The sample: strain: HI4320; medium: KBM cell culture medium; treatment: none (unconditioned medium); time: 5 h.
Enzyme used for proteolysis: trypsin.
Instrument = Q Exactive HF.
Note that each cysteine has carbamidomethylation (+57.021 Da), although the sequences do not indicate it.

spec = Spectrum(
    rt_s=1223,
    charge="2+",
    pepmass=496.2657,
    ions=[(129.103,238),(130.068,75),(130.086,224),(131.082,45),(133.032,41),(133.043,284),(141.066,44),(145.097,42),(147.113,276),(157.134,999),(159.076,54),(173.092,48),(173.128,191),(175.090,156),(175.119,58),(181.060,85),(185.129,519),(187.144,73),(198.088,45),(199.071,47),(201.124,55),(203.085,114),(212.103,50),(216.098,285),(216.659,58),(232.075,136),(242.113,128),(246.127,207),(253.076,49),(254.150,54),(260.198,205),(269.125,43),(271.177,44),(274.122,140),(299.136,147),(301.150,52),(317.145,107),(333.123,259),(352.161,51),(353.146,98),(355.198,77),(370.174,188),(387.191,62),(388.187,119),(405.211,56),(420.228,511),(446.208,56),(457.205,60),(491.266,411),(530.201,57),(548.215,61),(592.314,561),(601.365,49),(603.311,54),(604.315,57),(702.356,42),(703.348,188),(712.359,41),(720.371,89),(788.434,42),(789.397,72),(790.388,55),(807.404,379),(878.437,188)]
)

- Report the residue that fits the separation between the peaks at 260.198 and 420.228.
  A residue mass of 160.031, that of cysteine (C) with carbamidomethylation, matches the observed gap of 160.030.

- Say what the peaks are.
  y1 +K 147.113 | y2 +I 260.198 | y3 +C 420.228 | y4 +A 491.266 | y5 +T 592.314 | y6 +Q 720.371 | y7 +S 807.404 | y8 +A 878.437 | b2 +LA 185.129 | y1-H2O 129.103 | y1-NH3 130.086 | y6-H2O 702.356 | y6-NH3 703.348 | y7-H2O 789.397 | b3-H2O 254.150 | a2 157.134 | internal AS-CO 131.082 | internal AS-H2O 141.066 | internal TA-CO 145.097 | internal AS 159.076 | internal TA 173.092 | internal SQ-H2O 198.088 | internal SQ 216.098 | internal AC 232.075 | internal CI-CO 246.127 | internal CI 274.122 | internal SQT-H2O 299.136 | internal QTA 301.150 | internal SQT 317.145 | internal TAC 333.123 | internal TACI 446.208 | Imm-C(cam) 133.043

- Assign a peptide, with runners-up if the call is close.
  LASQTACIK, near certain